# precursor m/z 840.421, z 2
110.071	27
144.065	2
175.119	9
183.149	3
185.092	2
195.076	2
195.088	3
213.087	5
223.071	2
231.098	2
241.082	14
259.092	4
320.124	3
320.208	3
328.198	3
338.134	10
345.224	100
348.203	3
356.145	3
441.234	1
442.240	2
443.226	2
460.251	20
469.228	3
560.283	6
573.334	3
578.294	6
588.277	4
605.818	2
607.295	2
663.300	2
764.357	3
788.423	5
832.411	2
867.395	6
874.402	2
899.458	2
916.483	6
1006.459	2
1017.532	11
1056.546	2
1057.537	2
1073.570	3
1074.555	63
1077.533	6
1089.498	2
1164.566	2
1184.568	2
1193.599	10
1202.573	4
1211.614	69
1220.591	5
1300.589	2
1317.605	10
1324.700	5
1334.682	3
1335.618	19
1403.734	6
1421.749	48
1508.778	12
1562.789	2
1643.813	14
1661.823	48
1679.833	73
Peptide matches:
  RRM[Oxidation]HDLND[Dehydrated]ALDGLR (confidence 20%)
  RRM[Oxidation]HD[Dehydrated]LNDALDGLR (confidence 20%)
Positional isomers that this scan does not fully resolve.
Precursor neutral mass: 1678.827 Da
Peak assignments for the first candidate: 175.12 [y1]; 345.22 [y3]; 573.33 [y5]; 1220.59 [b10]; 1335.62 [b11]; 328.20 [y3-NH3]; 442.24 [y4-H2O]; 1089.50 [b9-H2O]; 1202.57 [b10-H2O]; 1317.61 [b11-H2O]; 1679.83 [parent]; 110.07 [imm(H)]

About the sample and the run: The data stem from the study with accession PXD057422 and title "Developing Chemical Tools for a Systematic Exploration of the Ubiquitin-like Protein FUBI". The sample material stems from Homo sapiens. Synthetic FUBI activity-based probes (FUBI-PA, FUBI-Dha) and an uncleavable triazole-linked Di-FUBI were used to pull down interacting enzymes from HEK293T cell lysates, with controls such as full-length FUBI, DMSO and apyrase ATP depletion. The sample: strain: HEK293T; material: cell lysate pulldown; extract: neutravidin affinity pulldown. The sample was digested using trypsin. Which instrument? Orbitrap Exploris 480. Note that fragments of known charge are reported as if singly charged.